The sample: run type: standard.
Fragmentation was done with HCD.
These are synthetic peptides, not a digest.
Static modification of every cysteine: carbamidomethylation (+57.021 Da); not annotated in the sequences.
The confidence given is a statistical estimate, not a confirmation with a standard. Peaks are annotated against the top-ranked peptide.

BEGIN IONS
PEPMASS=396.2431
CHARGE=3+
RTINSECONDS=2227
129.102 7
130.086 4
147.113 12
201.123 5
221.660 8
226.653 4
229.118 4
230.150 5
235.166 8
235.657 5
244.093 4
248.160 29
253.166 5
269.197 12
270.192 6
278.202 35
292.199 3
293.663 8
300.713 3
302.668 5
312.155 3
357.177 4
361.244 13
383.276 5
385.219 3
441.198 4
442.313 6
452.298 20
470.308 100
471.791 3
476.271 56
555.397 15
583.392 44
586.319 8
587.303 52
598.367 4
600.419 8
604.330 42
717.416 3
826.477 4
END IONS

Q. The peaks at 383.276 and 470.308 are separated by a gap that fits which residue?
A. Gap: 87.032 | Match: serine (S) | Residue mass: 87.032

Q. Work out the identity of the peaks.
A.
mz,ion
147.11,y1
248.16,y2
361.24,y3
476.27,y4
604.33,y5
302.67,y5++
717.42,y6
270.19,b2
383.28,b3
470.31,b4
235.66,b4++
583.39,b5
292.20,b5++
826.48,b7
129.10,y1-H2O
130.09,y1-NH3
230.15,y2-H2O
586.32,y5-H2O
587.30,y5-NH3
293.66,y5-H2O++
253.17,b2-NH3
452.30,b4-H2O
226.65,b4-H2O++
442.31,a4
555.40,a5
201.12,internal LS
229.12,internal DI
244.09,internal QD
357.18,internal IQD

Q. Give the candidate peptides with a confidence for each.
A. LRLSIQDITK (confident)